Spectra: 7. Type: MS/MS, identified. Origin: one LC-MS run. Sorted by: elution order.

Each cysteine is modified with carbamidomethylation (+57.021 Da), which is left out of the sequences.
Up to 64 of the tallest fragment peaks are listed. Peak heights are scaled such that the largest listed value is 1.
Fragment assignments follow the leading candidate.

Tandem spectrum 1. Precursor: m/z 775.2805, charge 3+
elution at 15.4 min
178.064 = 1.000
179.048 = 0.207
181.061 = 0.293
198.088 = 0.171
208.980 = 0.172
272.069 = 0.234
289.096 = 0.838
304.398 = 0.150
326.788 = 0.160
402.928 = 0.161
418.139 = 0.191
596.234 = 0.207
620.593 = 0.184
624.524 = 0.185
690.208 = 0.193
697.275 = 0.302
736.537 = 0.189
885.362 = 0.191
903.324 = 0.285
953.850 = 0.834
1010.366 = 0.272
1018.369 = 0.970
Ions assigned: y5 at 697.275, y13++ at 903.324, y14++ at 953.850, y15++ at 1018.369, b2 at 289.096, b3 at 418.139, b2-NH3 at 272.069
Proposed sequence: CQETCCRPSCCQTTCCR
Assignment confidence: probable, 90%
Chemical formula: C82H138N32O33S7 | Source protein: Keratin-associated protein 4-7 (KRTAP4-7, Q9BYR0) | Measured neutral mass: 2322.820 Da

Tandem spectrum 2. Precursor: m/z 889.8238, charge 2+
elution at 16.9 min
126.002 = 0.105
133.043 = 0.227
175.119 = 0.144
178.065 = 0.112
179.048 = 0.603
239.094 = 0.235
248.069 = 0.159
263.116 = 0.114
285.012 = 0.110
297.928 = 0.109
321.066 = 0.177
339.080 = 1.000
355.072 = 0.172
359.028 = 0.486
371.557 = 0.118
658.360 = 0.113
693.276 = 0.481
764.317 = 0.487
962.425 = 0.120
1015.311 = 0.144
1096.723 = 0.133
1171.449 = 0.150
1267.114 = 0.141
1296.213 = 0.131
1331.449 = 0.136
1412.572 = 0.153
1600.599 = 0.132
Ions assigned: y1 at 179.048, y2 at 339.080, y9 at 1015.311, y10 at 1171.449, y11 at 1331.449, b6 at 764.317, b8 at 962.425, b14 at 1600.599, internal CS at 248.069, imm(C(cam)) at 133.043
Proposed sequence: VSTCCRPTCSSGSCC
Assignment confidence: probable, 90%
Chemical formula: C63H107N23O27S5 | Source protein: Keratin-associated protein 4-2 (KRTAP4-2, Q9BYR5) | Measured neutral mass: 1777.633 Da

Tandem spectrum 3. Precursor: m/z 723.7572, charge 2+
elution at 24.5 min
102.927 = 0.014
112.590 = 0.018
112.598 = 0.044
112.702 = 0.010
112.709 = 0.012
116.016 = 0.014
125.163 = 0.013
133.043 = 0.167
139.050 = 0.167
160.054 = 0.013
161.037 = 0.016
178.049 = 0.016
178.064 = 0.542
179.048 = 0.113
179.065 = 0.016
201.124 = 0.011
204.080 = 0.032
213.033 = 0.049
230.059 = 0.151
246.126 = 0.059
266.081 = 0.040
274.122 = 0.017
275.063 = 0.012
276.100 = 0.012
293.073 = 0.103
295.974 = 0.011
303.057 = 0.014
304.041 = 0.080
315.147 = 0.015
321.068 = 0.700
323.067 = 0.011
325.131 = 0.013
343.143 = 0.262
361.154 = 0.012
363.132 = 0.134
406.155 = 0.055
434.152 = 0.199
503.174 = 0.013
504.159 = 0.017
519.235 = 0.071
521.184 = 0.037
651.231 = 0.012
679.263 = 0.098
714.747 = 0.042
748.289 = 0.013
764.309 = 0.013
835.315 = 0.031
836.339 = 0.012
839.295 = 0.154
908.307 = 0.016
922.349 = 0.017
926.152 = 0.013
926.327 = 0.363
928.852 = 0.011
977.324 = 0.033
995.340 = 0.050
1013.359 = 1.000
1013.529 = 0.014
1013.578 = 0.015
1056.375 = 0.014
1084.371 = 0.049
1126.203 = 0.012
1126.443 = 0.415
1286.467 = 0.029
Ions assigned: y1 at 179.048, y2 at 266.081, y3 at 363.132, y4 at 519.235, y5 at 679.263, y6 at 839.295, y7 at 926.327, y8 at 1013.359, y9 at 1126.443, y10 at 1286.467, b2 at 321.068, b3 at 434.152, b4 at 521.184, b8 at 1084.371, y1-H2O at 161.037, y8-H2O at 995.340, b2-H2O at 303.057, b4-H2O at 503.174, a1 at 133.043, a2 at 293.073, a3 at 406.155, prec-H2O++ at 714.747, internal IS at 201.124, internal CI-CO at 246.126, internal CI at 274.122, internal CIS-H2O at 343.143, internal CIS at 361.154
Proposed sequence: CCISSCCRPSC
Assignment confidence: secure, 99%
Chemical formula: C51H87N19O20S5 | Measured neutral mass: 1445.500 Da

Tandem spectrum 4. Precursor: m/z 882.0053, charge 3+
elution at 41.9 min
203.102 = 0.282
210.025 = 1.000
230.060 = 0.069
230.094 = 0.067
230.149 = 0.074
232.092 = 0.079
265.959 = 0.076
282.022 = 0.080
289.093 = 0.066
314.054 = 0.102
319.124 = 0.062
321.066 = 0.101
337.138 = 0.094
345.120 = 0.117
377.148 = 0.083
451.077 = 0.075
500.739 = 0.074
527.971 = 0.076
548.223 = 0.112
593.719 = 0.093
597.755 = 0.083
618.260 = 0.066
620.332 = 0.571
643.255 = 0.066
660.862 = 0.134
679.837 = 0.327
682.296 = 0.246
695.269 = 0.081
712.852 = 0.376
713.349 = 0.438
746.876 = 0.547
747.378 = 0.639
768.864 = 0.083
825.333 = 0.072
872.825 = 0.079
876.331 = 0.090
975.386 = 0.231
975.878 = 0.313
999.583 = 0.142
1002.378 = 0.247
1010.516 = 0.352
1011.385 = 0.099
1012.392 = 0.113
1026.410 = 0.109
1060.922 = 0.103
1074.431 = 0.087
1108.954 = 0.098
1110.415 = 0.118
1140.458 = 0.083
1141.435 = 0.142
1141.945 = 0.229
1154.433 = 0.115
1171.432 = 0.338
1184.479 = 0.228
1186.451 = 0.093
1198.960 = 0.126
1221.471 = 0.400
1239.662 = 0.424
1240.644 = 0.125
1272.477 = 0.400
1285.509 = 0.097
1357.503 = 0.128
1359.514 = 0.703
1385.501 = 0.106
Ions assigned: y4 at 337.138, y7 at 695.269, y9 at 1011.385, y10 at 1171.432, y11 at 1272.477, y12 at 1359.514, y19++ at 1141.435, y20++ at 1221.471, b2 at 203.102, b5 at 682.296, b8 at 1026.410, b9 at 1186.451, b9++ at 593.719, b10 at 1285.509, b10++ at 643.255, b15++ at 975.386, b17++ at 1074.431, b18++ at 1154.433, y3-H2O at 232.092, y4-H2O at 319.124, b3-H2O at 345.120, prec-NH3+++ at 876.331, y9 M+1 at 1012.392, y19++ M+1 at 1141.945
Proposed sequence: TTCYRPSCCVSTCCRPTCSSGS
Assignment confidence: probable, 90%
Chemical formula: C99H162N34O39S6 | Source protein: Keratin-associated protein 4-2 (KRTAP4-2, Q9BYR5) | Measured neutral mass: 2642.994 Da

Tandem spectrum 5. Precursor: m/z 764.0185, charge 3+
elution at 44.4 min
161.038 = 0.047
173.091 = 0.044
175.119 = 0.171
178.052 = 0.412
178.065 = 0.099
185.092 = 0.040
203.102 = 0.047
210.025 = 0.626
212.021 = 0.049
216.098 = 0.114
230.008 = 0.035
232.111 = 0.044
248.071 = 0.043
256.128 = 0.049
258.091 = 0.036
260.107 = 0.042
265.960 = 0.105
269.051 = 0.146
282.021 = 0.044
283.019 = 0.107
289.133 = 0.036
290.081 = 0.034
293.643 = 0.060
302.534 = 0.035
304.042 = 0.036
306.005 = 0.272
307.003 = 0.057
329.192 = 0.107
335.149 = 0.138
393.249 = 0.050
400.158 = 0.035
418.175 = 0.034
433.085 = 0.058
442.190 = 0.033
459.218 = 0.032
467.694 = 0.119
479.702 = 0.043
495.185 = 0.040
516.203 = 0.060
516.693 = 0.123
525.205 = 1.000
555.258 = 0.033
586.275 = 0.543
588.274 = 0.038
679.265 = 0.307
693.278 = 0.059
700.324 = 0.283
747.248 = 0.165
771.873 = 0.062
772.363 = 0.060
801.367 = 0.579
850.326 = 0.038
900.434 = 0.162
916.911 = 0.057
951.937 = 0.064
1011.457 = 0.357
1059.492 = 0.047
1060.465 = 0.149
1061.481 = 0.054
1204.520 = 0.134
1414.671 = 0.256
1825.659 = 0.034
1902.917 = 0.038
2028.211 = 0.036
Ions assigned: y1 at 175.119, y3 at 329.192, y5 at 586.275, y5++ at 293.643, y6 at 700.324, y7 at 801.367, y8 at 900.434, y9 at 1060.465, y11 at 1204.520, y13 at 1414.671, y14++ at 771.873, y17++ at 951.937, y19++ at 1059.492, b2 at 173.091, b5 at 459.218, b3-H2O at 256.128, b5-NH3 at 442.190, internal CEK at 418.175
Proposed sequence: ATTNACEKPIGSCVTNPCGPR
Assignment confidence: secure, 99%
Chemical formula: C91H152N30O33S3 | Source protein: Keratin, type I cuticular Ha3-II (KRT33B, Q14525) | Measured neutral mass: 2289.034 Da

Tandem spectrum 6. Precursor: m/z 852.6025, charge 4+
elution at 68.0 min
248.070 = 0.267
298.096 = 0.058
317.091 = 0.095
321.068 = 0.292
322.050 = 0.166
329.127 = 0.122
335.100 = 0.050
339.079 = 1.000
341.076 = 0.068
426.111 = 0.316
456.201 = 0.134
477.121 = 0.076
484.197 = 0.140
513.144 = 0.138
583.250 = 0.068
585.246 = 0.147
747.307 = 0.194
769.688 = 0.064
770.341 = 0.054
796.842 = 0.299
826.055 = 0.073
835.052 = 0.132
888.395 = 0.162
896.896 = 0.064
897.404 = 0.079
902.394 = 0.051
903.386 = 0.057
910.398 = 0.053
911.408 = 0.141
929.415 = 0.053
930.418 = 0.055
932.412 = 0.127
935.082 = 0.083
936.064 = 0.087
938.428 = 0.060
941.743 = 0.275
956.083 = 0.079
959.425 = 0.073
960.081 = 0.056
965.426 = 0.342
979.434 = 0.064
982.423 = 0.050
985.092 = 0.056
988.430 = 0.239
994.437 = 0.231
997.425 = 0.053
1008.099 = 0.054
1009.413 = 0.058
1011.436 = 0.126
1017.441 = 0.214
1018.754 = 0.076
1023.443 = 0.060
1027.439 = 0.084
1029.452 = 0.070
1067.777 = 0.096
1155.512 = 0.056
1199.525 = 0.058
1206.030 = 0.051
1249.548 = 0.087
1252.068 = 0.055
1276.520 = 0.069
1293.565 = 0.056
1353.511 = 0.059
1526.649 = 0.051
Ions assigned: y2 at 339.079, y3 at 426.111, y4 at 513.144, y11 at 1353.511, b4 at 484.197, b5 at 585.246, b9++ at 583.250, b12++ at 747.307, b13++ at 796.842, b15++ at 896.896, b17++ at 1027.439, b19+++ at 769.688, b21++ at 1252.068, b21+++ at 835.052, b22+++ at 888.395, b23+++ at 941.743, b24+++ at 965.426, b25+++ at 994.437, b26+++ at 1023.443, y2-H2O at 321.068, b3-H2O at 329.127, b16-H2O++ at 938.428, a4 at 456.201, internal SC at 248.070, internal CH at 298.096, internal SSC-H2O at 317.091, internal SSC at 335.100, internal PRPVCC at 770.341, b15++ M+1 at 897.404
Proposed sequence: VSCHTTCYRPACVISTCPRPVCCASSCC as its M+1 isotope
Assignment confidence: secure, 99%
Chemical formula: C133H216N44O45S8 | Source protein: Keratin-associated protein 4-8 (KRTAP4-8, Q9BYQ9) | Measured neutral mass: 3406.381 Da (M+1 peak)

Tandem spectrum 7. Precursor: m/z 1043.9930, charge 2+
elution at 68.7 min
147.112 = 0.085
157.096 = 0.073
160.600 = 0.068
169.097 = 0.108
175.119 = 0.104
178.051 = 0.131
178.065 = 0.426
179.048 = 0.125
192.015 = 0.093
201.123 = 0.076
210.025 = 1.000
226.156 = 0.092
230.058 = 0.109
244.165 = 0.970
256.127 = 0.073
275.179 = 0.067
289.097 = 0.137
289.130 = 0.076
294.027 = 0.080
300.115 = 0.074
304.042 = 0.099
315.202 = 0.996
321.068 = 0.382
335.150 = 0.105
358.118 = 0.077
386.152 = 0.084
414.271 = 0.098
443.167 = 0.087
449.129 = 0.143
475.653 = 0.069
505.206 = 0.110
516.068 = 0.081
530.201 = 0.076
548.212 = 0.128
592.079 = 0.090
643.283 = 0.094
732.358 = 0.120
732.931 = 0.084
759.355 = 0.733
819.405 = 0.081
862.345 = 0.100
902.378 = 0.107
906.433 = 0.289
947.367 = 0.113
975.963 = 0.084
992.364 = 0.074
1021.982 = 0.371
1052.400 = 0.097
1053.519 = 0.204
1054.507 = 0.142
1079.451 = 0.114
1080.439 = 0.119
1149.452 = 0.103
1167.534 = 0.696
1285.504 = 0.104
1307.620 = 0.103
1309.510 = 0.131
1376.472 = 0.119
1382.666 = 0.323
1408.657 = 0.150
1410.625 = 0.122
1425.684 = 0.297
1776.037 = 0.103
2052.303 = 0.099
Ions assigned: y1 at 147.112, y2 at 244.165, y3 at 315.202, y4 at 414.271, y8 at 819.405, y9 at 906.433, y13 at 1425.684, b2 at 201.123, b5 at 505.206, y2-H2O at 226.156, y12-NH3 at 1307.620, y13-NH3 at 1408.657, b7-H2O at 643.283
Proposed sequence: ISSGCGVTRN[Deamidated]FSSCSAVAPK as its M+1 isotope
Assignment confidence: probable, 90%
Chemical formula: C85H140N26O31S2 | Source protein: Keratin, type II cuticular Hb5 (KRT85, P78386) | Measured neutral mass: 2085.971 Da (M+1 peak)

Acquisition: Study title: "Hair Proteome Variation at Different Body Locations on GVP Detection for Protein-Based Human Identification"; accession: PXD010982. The biological source of the sample is Homo sapiens. The study examines how the hair proteome varies between body locations (head, arm, pubic) and whether this affects detection of genetically variant peptides used for protein-based human identification. Single one-inch hairs from three individuals, four replicate hairs per body location, were analysed by bottom-up proteomics, including one replicate set prepared by protein/DNA co-extraction. The sample: material: hair. The digesting enzyme was trypsin. Mass spectrometer Q Exactive, fragmentation HCD.